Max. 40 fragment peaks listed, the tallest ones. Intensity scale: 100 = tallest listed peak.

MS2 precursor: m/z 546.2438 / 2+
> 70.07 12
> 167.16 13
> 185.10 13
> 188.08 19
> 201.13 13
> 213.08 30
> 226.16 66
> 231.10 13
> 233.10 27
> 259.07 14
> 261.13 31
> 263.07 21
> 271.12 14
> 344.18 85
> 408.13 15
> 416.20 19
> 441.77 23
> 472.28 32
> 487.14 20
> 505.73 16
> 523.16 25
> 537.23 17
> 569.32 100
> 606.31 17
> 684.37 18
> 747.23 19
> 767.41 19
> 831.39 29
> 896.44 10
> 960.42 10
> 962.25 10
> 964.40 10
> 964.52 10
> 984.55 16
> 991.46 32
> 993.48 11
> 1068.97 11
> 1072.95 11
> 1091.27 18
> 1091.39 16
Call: MEM(ox)DPKPDL (confidence 95%)
Mods: oxidation on M3
Monoisotopic mass: 1090.4675 Da
Intensity explained: 54%
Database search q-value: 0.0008
Organism: Homo sapiens
Measured neutral mass: 1090.473 Da
Residues whose order the peaks leave open: P7-L9
Peak identities: immonium P 70.07 | internal-PK 226.16 | a2 233.10 | internal-M(ox)D 263.07 | y3 344.18 | b3 408.13 | y7(2+) 416.20 | y4 472.28 | b4 523.16 | precursor-H2O(2+) 537.23 | y5 569.32 | y6 684.37 | y7 831.39 | y8-CH4SO 896.44 | y8 960.42

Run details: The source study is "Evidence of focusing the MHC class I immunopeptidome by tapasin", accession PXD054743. The sample analysed here came from Homo sapiens. The study asks whether the peptide-editing chaperone tapasin focuses the MHC class I peptide repertoire toward high-affinity ligands. MHC class I peptides were eluted from 721.220 cells engineered to express tapasin and one of three closely related allomorphs: HLA-B*44:02 (tapasin dependent), HLA-B*44:05 (tapasin independent) or HLA-B*44:05 W147A (tapasin dependent). The peptides of each line were fractionated into pools and analysed by mass spectrometry. The analysis was done without digesting the sample with a protease. The mass spectrometer used for acquisition was TripleTOF 5600.